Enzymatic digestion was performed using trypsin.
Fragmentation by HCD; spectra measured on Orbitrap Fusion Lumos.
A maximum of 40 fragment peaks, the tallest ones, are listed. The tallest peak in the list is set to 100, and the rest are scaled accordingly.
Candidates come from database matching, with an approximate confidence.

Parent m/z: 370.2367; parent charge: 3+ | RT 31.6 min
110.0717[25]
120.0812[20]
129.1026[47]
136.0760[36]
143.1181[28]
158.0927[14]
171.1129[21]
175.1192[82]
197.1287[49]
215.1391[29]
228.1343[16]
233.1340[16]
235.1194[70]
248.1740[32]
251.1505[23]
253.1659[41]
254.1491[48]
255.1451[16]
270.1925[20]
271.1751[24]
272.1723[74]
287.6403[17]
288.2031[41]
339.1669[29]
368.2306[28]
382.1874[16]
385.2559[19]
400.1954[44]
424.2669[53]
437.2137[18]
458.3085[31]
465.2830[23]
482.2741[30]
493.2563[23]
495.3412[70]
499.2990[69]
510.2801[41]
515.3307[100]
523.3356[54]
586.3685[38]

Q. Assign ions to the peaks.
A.
175.1192,y1
288.2031,y2
458.3085,y4
515.3307,y5
586.3685,y6
270.1925,b2
424.2669,b4
523.3356,b5
158.0927,y1-NH3
271.1751,y2-NH3
253.1659,b2-NH3
495.3412,a5
228.1343,int GVA
254.1491,int PGV

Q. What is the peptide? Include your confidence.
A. LRPGVAGGILR (very strong)

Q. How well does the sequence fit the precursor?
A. Referenced to the computed m/z of 370.2365, the error is +0.5 ppm.

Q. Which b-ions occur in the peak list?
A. b2, b4 and b5.

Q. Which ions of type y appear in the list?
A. y1, y2, y4, y5 and y6.